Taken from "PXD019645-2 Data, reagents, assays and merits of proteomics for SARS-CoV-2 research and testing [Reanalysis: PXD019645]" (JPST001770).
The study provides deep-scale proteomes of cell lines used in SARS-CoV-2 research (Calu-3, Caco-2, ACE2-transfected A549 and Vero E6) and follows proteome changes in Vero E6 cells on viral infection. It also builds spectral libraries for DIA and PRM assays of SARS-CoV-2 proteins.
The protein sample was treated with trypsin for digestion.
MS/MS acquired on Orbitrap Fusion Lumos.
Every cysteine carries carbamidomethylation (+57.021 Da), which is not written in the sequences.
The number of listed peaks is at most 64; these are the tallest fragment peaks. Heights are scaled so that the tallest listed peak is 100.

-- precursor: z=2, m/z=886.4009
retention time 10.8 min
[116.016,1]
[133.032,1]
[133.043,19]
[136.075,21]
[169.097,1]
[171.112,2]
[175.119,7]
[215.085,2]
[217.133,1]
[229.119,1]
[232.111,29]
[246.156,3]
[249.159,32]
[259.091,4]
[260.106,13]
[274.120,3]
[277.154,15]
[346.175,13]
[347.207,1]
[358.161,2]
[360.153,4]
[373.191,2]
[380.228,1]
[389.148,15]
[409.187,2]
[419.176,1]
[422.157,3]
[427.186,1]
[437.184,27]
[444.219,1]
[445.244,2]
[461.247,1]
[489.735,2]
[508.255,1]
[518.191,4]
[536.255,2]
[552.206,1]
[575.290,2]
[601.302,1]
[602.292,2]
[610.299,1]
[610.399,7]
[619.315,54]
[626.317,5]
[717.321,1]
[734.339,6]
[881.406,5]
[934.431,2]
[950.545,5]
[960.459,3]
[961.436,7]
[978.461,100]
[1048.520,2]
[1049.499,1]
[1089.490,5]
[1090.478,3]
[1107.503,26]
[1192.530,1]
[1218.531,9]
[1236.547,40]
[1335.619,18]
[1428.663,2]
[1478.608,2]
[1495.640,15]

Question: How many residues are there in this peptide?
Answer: The peptide is 15 residues long.

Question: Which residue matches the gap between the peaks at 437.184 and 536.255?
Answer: Here the gap is 99.071, a match for valine (V) with its residue mass of 99.068.

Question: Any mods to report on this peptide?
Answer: No.

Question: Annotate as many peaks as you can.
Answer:
- y1 +R, 175.119
- y2 +A, 246.156
- y3 +T, 347.207
- y4 +N, 461.247
- y6 +GT, 619.315
- y7 +D, 734.339
- y8 +F, 881.406
- y9 +P, 978.461
- y9^2+, 489.735
- y10 +E, 1107.503
- y11 +E, 1236.547
- y12 +V, 1335.619
- y13 +C, 1495.640
- b2 +YI, 277.154
- b3 +C, 437.184
- b4 +V, 536.255
- y4-NH3, 444.219
- y6-H2O, 601.302
- y6-NH3, 602.292
- y7-NH3, 717.321
- y9-H2O, 960.459
- y9-NH3, 961.436
- y10-H2O, 1089.490
- y10-NH3, 1090.478
- y11-H2O, 1218.531
- y13-NH3, 1478.608
- b3-H2O, 419.176
- a2, 249.159
- a3, 409.187
- a4, 508.255
- int VE, 229.119
- int CV-CO, 232.111
- int EE, 259.091
- int CV, 260.106
- int IC, 274.120
- int VEE, 358.161
- int PFD, 360.153
- int ICV, 373.191
- int CVE, 389.148
- int CVEE, 518.191
- imm(C(cam)), 133.043
- imm(Y), 136.075

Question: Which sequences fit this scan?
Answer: YICVEEPFDGTNTAR (confidence 99%)

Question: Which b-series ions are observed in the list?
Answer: b2, b3 and b4.